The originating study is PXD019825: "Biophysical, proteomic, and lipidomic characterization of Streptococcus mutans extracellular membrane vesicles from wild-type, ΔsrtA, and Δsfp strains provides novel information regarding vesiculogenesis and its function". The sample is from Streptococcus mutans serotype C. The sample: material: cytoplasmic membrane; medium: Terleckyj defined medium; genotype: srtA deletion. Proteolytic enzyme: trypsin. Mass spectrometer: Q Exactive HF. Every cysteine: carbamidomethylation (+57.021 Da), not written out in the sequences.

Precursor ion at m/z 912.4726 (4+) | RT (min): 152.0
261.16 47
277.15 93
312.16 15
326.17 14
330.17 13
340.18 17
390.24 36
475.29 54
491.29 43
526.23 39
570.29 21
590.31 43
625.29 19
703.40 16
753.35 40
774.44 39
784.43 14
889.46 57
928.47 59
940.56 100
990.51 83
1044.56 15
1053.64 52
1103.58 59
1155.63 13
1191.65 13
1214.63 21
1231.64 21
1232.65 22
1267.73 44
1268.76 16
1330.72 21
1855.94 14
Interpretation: YLLTPEIFTILETQEPGAGNEVQLTDAIDTLNK - fairly confident, 90%
Mods: none
Bonds covered: 15 of 32
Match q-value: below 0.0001
Protein match: UTP--glucose-1-phosphate uridylyltransferase (gluA, O66123)
Taxon: Streptococcus mutans
Measured neutral mass: 3645.861 Da
Order taken from the database: Y1-L2, P5-I10, L11-E15, P16-E21, T30-L31, N32-K33
Annotated peaks:
* 261.16 = y2
* 475.29 = y4
* 590.31 = y5
* 703.40 = y6
* 774.44 = y7
* 889.46 = y8
* 990.51 = y9
* 1103.58 = y10
* 1231.64 = y11
* 1330.72 = y12
* 1855.94 = y18
* 928.47 = y18++
* 277.15 = b2
* 390.24 = b3
* 491.29 = b4
* 1191.65 = b10
* 1214.63 = y11-NH3
* 340.18 = internal PEI
* 526.23 = internal PGAGNE
* 1232.65 = y11 isotope